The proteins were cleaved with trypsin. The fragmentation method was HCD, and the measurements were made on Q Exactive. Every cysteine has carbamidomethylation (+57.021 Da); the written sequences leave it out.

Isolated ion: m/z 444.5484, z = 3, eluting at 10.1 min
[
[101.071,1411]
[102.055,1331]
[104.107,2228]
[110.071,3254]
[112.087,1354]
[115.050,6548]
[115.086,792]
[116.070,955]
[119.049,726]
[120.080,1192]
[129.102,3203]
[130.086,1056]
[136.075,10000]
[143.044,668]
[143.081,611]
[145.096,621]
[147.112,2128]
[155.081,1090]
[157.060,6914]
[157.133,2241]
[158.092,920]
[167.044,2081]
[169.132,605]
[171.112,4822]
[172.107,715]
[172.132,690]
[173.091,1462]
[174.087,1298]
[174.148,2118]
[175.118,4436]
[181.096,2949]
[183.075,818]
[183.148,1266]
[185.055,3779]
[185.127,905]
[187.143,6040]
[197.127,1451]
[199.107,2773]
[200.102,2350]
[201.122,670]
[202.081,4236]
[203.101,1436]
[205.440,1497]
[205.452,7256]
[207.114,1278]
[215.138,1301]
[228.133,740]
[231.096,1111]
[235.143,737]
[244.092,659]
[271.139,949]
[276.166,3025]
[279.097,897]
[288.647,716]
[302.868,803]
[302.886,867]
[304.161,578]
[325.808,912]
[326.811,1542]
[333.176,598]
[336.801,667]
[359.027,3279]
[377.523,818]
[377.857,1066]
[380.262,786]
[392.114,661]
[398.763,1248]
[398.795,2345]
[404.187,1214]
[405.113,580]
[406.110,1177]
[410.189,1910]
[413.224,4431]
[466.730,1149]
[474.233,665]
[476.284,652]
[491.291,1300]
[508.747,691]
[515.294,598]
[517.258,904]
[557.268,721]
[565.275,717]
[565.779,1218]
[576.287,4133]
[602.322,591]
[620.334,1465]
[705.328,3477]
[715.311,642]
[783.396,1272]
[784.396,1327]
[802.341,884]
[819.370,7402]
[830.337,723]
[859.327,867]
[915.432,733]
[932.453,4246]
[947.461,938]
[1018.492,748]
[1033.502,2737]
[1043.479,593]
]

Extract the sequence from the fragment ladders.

The neutral mass calculated from the precursor m/z 444.5484 and charge 3+ is 1330.623 Da.

y series (read from the C-terminus; start 19.018, water plus a proton):
y1 175.118: +156.100 = R
y2 276.166: +101.048 = T
y3 413.224: +137.058 = H
y4 576.287: +163.063 = Y
y5 705.328: +129.041 = E
y6 819.370: +114.042 = N
y7 932.453: +113.083 = L/I
y8 1033.502: +101.049 = T
Gap between the last y ion and the whole peptide (MH+): 298.13 = an unread stretch

Putting the steps together: {298.13}TLNEYHTR. This is not a full sequence. Read L as L or I.

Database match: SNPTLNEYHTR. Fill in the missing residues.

Gap 298.13 -> SNP (298.128)
Its calculated mass is 1330.627 Da, and the precursor gives 1330.623.

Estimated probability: 0.99
Fragment ions: [(102.06, "Imm-E"), (110.07, "Imm-H"), (112.09, "Imm-R-NH3"), (136.08, "Imm-Y"), (158.09, "y1-NH3"), (174.09, "a2"), (175.12, "y1"), (185.06, "b2-NH3"), (202.08, "b2"), (207.11, "y3++"), (271.14, "a3"), (276.17, "y2"), (288.65, "y4++"), (377.52, "y9+++"), (377.86, "y9+++ iso1"), (410.19, "y6++"), (413.22, "y3"), (466.73, "y7++"), (517.26, "y8++"), (557.27, "y9-NH3++"), (565.78, "y9++"), (576.29, "y4"), (705.33, "y5"), (802.34, "y6-NH3"), (819.37, "y6"), (915.43, "y7-NH3"), (932.45, "y7"), (1033.50, "y8")]